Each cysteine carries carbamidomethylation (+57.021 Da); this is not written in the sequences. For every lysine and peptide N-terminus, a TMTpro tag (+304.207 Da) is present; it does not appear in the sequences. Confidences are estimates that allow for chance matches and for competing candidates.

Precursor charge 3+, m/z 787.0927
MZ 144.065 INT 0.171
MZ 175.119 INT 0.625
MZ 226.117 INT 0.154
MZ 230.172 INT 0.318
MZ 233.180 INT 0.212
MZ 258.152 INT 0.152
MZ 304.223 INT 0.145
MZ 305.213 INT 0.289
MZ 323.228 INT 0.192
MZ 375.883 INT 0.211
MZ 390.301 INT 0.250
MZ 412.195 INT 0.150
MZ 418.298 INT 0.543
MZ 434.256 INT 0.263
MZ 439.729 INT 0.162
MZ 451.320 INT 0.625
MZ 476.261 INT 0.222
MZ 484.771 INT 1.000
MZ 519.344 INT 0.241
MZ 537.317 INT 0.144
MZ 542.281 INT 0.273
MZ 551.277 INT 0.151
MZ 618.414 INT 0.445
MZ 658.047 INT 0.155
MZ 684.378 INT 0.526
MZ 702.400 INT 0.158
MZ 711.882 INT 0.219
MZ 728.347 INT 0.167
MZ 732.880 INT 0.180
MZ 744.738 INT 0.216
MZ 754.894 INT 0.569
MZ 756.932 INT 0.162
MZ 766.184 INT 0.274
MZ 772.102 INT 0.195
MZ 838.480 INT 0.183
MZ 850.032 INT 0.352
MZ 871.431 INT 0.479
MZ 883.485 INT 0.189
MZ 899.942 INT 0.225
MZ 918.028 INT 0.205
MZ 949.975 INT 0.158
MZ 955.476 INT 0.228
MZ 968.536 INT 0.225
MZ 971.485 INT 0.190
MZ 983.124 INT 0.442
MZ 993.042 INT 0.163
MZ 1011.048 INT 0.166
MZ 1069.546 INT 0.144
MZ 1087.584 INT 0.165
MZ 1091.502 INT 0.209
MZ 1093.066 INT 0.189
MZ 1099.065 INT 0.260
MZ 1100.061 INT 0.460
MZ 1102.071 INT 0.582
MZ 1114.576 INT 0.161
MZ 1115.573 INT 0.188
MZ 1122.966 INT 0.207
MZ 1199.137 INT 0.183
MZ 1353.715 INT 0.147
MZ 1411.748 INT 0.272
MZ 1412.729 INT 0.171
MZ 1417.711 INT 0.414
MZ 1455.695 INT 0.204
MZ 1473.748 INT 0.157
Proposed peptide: LTVPTAPYEDQRPAGGGGLR, probability 0.90
Formula: C97[13C]7H168N28[15N]2O32 | Error: -2.3 ppm | Matched intensity: 34% | Cleavages seen: 7 of 19 | Protein: Phosphoglucomutase-like protein 5 (PGM5, Q15124) | Protein's organism: Homo sapiens | Precursor neutral mass: 2358.256 Da | Stretches of unproven order: P4-E9, Q11-R12, P13-L19
Assignments: y1 at 175.119, internal PAG at 226.117, whole tag at 305.213, a1 at 390.301, b1 at 418.298, y10-NH3++ at 476.261, y10++ at 484.771, b2 at 519.344, y11++ at 542.281, b3 at 618.414, y8 at 684.378, y14-NH3++ at 728.347, y17++ at 871.431, y10 at 968.536, y19++ at 971.485, y14-NH3 at 1455.695

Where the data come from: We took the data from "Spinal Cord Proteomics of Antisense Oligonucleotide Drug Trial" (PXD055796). This sample is of Homo sapiens origin. The sample: run type: fraction series; material: spinal cord tissue; extract: high-pH reversed-phase peptide fraction; fraction: 87. Proteolysis: trypsin. Precursors were fragmented using HCD; instrument: Orbitrap Astral.